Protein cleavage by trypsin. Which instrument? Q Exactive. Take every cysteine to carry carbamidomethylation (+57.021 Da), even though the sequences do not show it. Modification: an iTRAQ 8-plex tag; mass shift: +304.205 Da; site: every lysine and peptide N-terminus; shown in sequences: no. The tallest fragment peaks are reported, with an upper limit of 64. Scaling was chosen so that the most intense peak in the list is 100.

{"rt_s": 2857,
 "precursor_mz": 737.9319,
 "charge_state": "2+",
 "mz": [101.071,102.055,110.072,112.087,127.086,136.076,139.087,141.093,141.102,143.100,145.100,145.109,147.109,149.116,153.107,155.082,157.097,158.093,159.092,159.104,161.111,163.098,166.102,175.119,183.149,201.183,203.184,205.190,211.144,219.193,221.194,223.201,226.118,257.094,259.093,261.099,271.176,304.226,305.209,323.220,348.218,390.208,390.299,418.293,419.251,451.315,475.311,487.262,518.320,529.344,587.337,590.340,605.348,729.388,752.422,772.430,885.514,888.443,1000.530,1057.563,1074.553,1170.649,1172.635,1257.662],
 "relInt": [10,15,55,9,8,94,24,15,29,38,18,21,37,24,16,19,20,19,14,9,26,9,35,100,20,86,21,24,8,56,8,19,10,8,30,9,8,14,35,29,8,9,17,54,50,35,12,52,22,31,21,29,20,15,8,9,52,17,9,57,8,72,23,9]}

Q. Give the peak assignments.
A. immonium E (102.055), immonium R-17 (112.087), y1-17 (158.093), y1 (175.119), y2-17 (271.176), tag ion (305.209), a1 (390.299), b1 (418.293), b2 (475.311), y5 (529.344), b3 (590.340), y7 (772.430), y8 (885.514), y9 (1000.530), y10 (1057.563), b8 (1074.553), b9-17 (1170.649)

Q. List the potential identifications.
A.
1) LGDLNEAGILR (99%)

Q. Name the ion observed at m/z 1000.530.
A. The peak at m/z 1000.530 is assigned to y9, which represents the last 9 residues (DLNEAGILR), charge 1+.

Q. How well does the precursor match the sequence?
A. That is an error of +2.3 ppm, since the calculated m/z is 737.9302.